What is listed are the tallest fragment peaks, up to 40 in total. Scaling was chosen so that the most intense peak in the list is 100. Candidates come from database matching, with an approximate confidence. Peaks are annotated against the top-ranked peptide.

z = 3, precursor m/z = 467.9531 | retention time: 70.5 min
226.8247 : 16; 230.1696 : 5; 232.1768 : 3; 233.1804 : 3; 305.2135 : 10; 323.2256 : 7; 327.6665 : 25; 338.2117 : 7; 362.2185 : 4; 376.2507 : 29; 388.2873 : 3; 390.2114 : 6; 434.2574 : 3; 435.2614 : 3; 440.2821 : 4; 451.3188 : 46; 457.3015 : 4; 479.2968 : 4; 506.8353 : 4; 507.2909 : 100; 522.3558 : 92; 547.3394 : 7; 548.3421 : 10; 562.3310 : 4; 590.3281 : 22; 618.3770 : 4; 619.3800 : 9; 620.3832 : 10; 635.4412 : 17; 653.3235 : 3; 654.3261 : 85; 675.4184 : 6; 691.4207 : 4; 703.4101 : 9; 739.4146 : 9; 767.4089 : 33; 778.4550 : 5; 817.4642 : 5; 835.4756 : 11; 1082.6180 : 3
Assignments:
mz,ion
451.3188,y1
522.3558,y2
635.4412,y3
376.2507,b1
507.2909,b2
654.3261,b3
767.4089,b4
590.3281,b3-CH4SO
703.4101,b4-CH4SO
479.2968,a2
739.4146,a4
305.2135,cleaved tag
Match: [TMTpro]-AMM[Oxidation]LLAK[TMTpro] (very high, 99%)
Elemental formula: C50[13C]14H114N10[15N]4O15S2; Calculated monoisotopic mass: 1400.8381 Da; Error: -0.4 ppm; Explained intensity: 72%; Bonds covered: 6 of 6; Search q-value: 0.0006; From protein: Citrate synthase (cit, Q6MK98); Organism: Bdellovibrio bacteriovorus; Measured neutral mass: 1400.837 Da; Order not shown by the fragments: none

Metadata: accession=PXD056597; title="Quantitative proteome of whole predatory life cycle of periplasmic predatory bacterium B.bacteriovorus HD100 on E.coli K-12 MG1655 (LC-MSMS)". Sampled organism(s): Bdellovibrio bacteriovorus HD100. Sample details: strain: HD100 and K-12 MG1655; material: cell pellet; genotype: wild type; medium: Ca/HEPES buffer. Cleaved with trypsin. The spectra were recorded on Orbitrap Fusion Lumos.